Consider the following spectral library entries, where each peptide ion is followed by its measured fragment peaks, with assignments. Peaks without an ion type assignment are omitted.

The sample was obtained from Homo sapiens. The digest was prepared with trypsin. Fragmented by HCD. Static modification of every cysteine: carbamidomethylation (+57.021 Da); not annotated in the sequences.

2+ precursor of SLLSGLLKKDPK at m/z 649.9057
```
129.102 / 0.242 (y1-H2O)
130.087 / 0.031 (y1-NH3)
147.113 / 0.084 (y1)
173.129 / 0.128 (a2)
201.124 / 0.145 (b2)
226.155 / 0.103 (y2-H2O)
242.187 / 0.014 (int LK)
244.166 / 1.000 (y2)
314.209 / 0.034 (b3)
487.293 / 0.019 (y4)
493.300 / 0.060 (y9^2)
540.844 / 0.016 (y10-H2O^2)
549.854 / 0.047 (y10^2)
571.346 / 0.015 (b6)
615.386 / 0.016 (y5)
640.905 / 0.129 (precursor-H2O^2)
728.479 / 0.037 (y6)
841.549 / 0.015 (y7)
898.584 / 0.044 (y8)
940.607 / 0.047 (b9)
985.596 / 0.119 (y9)
1037.640 / 0.056 (b10-H2O)
1055.646 / 0.627 (b10)
1098.692 / 0.044 (y10)
```
Confidence: almost certain

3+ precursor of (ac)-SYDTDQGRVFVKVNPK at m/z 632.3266
```
102.056 / 0.069 (a1)
120.081 / 0.040 (immonium F)
129.103 / 0.090 (y1-H2O)
130.087 / 0.012 (y1-NH3)
136.076 / 0.158 (immonium Y)
147.113 / 0.032 (y1)
226.156 / 0.032 (y2-H2O)
244.166 / 0.121 (y2)
265.118 / 0.429 (a2)
275.103 / 0.100 (b2-H2O)
293.115 / 0.034 (b2)
358.208 / 0.055 (y3)
390.129 / 0.031 (b3-H2O)
408.142 / 0.030 (b3)
457.277 / 0.018 (y4)
496.615 / 0.013 (y13^3)
572.358 / 0.031 (y10^2)
585.367 / 0.025 (y5)
589.311 / 0.055 (y15^3)
626.324 / 0.146 (precursor-H2O^3)
636.384 / 0.130 (y11^2)
693.898 / 0.102 (y12^2)
744.422 / 0.260 (y13^2)
792.932 / 0.127 (y14-H2O^2)
801.935 / 1.000 (y14^2)
883.465 / 0.088 (y15^2)
```
Confidence: almost certain